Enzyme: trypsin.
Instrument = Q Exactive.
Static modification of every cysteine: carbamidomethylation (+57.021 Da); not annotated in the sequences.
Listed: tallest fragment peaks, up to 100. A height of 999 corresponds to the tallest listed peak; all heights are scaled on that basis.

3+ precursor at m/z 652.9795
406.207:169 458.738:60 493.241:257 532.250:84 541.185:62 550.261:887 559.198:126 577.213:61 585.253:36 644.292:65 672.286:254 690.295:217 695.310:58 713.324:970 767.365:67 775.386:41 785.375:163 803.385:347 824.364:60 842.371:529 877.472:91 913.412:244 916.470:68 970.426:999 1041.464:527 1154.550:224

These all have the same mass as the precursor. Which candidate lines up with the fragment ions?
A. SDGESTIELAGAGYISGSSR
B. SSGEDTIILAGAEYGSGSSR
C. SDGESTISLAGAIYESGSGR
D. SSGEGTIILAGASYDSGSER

Answer: B
Matched b and y fragment ions: 4 for A, 13 for B, 2 for C and 0 for D.

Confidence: 99%
Interpreted peaks: {"970.426": "y10", "713.324": "y7", "550.261": "y6", "842.371": "y8", "1041.464": "y11", "803.385": "b8", "493.241": "y5", "672.286": "b7-18", "913.412": "y9", "1154.550": "y12", "690.295": "b7", "406.207": "y4", "785.375": "b8-18", "559.198": "b6-18", "532.250": "y6-18", "916.470": "b9", "577.213": "b6", "824.364": "y8-18", "695.310": "y7-18", "775.386": "a8"}